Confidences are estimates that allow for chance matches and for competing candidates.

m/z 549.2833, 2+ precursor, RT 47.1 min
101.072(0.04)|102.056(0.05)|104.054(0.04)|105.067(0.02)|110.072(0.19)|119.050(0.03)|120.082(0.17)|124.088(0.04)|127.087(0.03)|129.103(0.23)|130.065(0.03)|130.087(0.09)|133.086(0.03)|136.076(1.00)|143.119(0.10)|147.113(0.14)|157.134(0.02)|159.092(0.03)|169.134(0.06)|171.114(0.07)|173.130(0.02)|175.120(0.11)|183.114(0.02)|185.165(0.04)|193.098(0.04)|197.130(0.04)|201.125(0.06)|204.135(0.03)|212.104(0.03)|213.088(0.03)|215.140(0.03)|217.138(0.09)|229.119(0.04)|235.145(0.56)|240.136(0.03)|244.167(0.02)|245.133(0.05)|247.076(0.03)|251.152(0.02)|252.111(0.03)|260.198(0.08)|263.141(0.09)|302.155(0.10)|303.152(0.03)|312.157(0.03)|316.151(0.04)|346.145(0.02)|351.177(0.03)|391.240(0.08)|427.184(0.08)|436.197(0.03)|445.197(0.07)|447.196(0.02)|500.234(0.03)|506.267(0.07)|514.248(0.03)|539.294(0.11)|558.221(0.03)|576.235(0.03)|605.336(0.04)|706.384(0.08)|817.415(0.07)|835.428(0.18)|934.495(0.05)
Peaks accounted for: 136.08 = immonium Y; 235.15 = a2+; 129.10 = y1-H2O+; 835.43 = y7+; 147.11 = y1+; 130.09 = y1-NH3+; 263.14 = b2+; 260.20 = y2+; 706.38 = y6+; 391.24 = y3+; 445.20 = int(ETVD); 506.27 = y4+; 817.42 = y7-H2O+; 201.13 = int(TV); 102.06 = immonium E; 245.13 = b2-H2O+; 934.50 = y8+; 316.15 = int(TVD); 104.05 = immonium M; 605.34 = y5+; 229.12 = int(VE); 247.08 = int(DM); 183.11 = int(TV-H2O); 173.13 = int(TV-CO); 346.15 = int(VDM); 447.20 = int(TVDM)
Best hit: YVETVDMLK [99%]
Modified residues: none | Monoisotopic mass: 1096.5474 Da | Mass error: +4.2 ppm | Bond coverage: 8 of 8 | Protein: Phosphoinositide 3-kinase adapter protein 1 (PIK3AP1, Q6ZUJ8) | Position in protein: 394-402 | Organism: Homo sapiens | Residues whose order the peaks leave open: none

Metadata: Organism: Homo sapiens. Experimental condition: material: liver tissue; method: LC-MS/MS, Q Exactive HF. Ions fragmented via HCD.